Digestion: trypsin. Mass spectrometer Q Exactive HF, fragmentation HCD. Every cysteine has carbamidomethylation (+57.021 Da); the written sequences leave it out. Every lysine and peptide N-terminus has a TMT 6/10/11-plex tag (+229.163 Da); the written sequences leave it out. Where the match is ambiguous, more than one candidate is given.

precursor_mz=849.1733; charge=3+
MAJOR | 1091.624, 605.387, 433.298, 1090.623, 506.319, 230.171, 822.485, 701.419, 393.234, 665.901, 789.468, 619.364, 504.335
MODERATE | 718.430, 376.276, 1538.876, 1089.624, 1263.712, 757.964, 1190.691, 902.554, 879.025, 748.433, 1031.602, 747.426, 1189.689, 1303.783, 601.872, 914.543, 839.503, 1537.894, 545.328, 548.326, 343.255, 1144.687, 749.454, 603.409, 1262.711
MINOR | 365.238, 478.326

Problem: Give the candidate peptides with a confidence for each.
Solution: KLQTCLQALELAVDQK [near certain, 99%]

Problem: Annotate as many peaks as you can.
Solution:
whole tag	230.171
b10²⁺	822.485
b8²⁺	701.419
b7²⁺	665.901
y5	789.468
y3	619.364
y2	504.335
y4	718.430
y1	376.276
b9²⁺	757.964
y6	902.554
b11²⁺	879.025
y7	1031.602
b6²⁺	601.872
b12²⁺	914.543
b5²⁺	545.328
y8	1144.687
b9-NH3²⁺	749.454

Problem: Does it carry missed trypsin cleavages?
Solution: Total missed: 1 (after K1).

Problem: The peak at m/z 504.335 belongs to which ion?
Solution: You are looking at y2 at m/z 504.335, which corresponds to the last 2 residues (QK), charge 1+.